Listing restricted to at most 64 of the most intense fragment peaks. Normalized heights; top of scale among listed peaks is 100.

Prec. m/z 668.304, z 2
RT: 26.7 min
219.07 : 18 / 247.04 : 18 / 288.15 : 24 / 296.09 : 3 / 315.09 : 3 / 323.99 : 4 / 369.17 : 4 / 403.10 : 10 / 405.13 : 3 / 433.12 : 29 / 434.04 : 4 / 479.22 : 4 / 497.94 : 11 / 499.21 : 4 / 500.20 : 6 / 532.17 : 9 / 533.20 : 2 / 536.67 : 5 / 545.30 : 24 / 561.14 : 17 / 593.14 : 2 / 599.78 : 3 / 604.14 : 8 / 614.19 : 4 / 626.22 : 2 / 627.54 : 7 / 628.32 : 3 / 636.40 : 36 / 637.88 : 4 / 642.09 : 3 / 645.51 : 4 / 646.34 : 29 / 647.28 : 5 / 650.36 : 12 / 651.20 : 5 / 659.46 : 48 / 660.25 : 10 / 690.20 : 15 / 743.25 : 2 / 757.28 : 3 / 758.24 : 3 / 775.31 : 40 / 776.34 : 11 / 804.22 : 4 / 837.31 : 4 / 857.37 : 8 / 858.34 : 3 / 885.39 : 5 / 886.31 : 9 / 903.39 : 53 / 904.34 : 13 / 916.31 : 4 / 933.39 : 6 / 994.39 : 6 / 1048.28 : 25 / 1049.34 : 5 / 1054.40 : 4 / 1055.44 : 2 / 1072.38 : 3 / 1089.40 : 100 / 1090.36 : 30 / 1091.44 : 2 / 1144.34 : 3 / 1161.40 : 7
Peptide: M(ox)VWQENEDLR 0.99
Elemental formula: C56H86N16O20S; Theoretical neutral mass: 1334.5925 Da; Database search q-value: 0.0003; Precursor neutral mass: 1334.593 Da; Order not fixed by the main ion series: M1-V2
Annotation: y2 (288.15), y3 (403.10), y4 (532.17), y5 (646.34), y6 (775.31), y7 (903.39), y8 (1089.40), y8^2 (545.30), b2 (247.04), b3 (433.12), b4 (561.14), b5 (690.20), b6 (804.22), b7 (933.39), b8 (1048.28), b9 (1161.40), y6-H2O (757.28), y7-H2O (885.39), y7-NH3 (886.31), y8-NH3 (1072.38), b7-NH3 (916.31), b9-NH3 (1144.34), a2 (219.07), a3 (405.13), precursor-H2O^2 (659.46), b3 isotope (434.04), y5 isotope (647.28), y6 isotope (776.34), y7 isotope (904.34), b8 isotope (1049.34), y8 isotope (1090.36)

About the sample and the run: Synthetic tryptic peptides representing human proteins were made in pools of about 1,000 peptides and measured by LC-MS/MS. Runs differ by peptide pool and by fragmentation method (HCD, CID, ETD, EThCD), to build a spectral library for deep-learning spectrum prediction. The sample: run type: standard; material: synthetic tryptic peptide pool. Instrument: Orbitrap Fusion ETD; fragmentation: CID. Fragment tolerance: 0.5 m/z. Material: synthetic peptides.